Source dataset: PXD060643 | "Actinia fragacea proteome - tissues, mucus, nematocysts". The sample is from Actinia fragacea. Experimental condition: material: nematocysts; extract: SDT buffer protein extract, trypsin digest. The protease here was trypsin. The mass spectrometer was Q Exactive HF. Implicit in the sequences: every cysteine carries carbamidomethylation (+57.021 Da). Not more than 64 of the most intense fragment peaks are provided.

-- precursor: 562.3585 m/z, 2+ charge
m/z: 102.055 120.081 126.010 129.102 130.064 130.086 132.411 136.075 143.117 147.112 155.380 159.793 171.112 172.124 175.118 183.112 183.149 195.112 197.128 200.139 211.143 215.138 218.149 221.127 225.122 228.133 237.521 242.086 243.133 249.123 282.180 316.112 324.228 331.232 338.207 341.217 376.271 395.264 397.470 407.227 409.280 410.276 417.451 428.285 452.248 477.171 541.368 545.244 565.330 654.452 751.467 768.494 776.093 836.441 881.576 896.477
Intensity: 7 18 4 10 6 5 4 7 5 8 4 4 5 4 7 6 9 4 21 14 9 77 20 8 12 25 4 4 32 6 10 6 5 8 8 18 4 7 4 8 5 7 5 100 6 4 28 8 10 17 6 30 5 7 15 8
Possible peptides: {"ELLNLLPLAK": 0.99}
Modified residues: none; Monoisotopic mass: 1122.7012 Da; Precursor mass error: +1.1 ppm; Explained intensity: 73%; Bonds covered: 8 of 9; Precursor neutral mass: 1122.702 Da; Stretches of unproven order: E1-L2
Annotated peaks:
y(4)+ 428.285
a(2)+ 215.138
b(2)+ 243.133
y(7)+ 768.494
y(5)+ 541.368
internal-LN 228.133
y(2)+ 218.149
internal-LLN 341.217
y(6)+ 654.452
y(8)+ 881.576
y(2)-H2O+ 200.139
b(2)-H2O+ 225.122
y(1)-H2O+ 129.102
b(5)-H2O+ 565.330
internal-PLA 282.180
internal-LP 211.143
internal-LP-CO 183.149
y(1)+ 147.112
b(3)-H2O+ 338.207
y(3)+ 331.232
y(4)-H2O+ 410.276
internal-LPLA 395.264
a(1)+ 102.055
b(4)-H2O+ 452.248
y(7)-NH3+ 751.467
y(1)-NH3+ 130.086
internal-LLP 324.228